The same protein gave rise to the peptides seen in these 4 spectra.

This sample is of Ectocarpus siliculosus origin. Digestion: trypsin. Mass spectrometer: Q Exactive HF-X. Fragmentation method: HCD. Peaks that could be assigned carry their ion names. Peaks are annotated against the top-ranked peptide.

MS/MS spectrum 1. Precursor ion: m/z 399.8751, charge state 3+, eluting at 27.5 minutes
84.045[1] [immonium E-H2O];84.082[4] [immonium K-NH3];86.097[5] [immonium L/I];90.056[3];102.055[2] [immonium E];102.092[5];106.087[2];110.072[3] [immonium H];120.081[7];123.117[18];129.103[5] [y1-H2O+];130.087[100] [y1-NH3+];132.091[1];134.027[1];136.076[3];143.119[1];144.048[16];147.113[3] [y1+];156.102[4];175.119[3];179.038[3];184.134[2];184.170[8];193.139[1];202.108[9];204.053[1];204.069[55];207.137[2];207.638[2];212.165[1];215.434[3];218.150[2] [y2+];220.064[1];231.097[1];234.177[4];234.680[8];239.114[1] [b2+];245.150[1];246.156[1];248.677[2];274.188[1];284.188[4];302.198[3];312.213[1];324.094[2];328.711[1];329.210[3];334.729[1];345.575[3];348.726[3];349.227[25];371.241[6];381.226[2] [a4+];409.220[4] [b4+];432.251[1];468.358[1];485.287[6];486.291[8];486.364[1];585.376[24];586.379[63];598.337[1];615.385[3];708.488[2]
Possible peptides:
* HTGIVEEDVAK (confidence 0.95)

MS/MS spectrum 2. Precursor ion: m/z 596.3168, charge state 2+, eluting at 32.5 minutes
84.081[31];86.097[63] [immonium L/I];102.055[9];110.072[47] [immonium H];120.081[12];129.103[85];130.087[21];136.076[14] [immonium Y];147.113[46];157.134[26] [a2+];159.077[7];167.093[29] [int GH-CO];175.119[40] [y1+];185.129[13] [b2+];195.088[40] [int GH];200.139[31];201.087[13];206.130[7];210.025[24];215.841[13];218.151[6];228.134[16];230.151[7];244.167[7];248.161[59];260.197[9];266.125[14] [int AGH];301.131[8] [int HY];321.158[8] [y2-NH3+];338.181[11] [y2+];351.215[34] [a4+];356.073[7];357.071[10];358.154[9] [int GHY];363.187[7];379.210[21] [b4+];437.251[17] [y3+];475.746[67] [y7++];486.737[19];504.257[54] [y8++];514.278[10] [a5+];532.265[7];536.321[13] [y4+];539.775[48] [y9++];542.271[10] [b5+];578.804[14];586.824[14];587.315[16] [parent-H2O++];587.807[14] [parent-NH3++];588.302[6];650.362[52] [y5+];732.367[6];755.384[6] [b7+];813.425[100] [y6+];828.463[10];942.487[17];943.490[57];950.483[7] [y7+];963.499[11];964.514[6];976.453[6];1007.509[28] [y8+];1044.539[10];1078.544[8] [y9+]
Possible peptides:
* LAGHYNVVYR (confidence 0.99)

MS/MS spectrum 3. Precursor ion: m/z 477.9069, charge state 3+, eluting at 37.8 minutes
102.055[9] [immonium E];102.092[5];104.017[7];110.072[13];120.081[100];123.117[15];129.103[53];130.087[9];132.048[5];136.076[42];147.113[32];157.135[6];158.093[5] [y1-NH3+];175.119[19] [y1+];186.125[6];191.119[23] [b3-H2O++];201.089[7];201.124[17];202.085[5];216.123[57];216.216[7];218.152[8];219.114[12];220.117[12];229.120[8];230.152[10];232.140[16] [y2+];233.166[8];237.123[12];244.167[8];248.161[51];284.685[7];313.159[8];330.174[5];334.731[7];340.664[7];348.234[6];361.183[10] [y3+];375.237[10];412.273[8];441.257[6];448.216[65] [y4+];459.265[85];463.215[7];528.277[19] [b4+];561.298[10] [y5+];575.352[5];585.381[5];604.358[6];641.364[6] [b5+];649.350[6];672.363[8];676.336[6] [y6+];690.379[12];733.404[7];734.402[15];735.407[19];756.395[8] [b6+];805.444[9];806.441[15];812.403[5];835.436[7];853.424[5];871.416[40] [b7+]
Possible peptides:
* IREEIDDISEGR (confidence 0.99)

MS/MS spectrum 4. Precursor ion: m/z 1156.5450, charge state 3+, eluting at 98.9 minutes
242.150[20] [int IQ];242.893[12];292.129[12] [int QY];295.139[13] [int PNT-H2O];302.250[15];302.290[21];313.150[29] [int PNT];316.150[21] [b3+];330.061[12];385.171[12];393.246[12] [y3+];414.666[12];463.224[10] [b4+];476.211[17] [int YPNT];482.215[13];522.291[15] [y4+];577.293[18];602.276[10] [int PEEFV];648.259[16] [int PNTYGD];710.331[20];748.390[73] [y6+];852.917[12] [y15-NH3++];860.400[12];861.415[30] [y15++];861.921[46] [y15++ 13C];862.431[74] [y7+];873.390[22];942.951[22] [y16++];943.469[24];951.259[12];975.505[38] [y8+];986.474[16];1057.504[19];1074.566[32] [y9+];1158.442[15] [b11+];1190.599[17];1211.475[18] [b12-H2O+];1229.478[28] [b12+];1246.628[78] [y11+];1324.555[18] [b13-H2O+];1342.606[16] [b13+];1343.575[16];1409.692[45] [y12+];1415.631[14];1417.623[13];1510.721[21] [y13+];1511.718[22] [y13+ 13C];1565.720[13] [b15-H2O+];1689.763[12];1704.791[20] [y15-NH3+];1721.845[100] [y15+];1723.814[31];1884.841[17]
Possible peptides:
* TVDFSGEDYSGALIQYPNTYGDVINPEEFVK (confidence 0.99)

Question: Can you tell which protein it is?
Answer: Glycine cleavage system P protein (Esi_0221_0023, D7FRW0).

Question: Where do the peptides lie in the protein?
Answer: TVDFSGEDYSGALIQYPNTYGDVINPEEFVK (235-265), LAGHYNVVYR (831-840), HTGIVEEDVAK (859-869), IREEIDDISEGR (912-923).

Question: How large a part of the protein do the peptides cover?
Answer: Of the 1000 residues in the protein, the peptides cover 64, or 6%.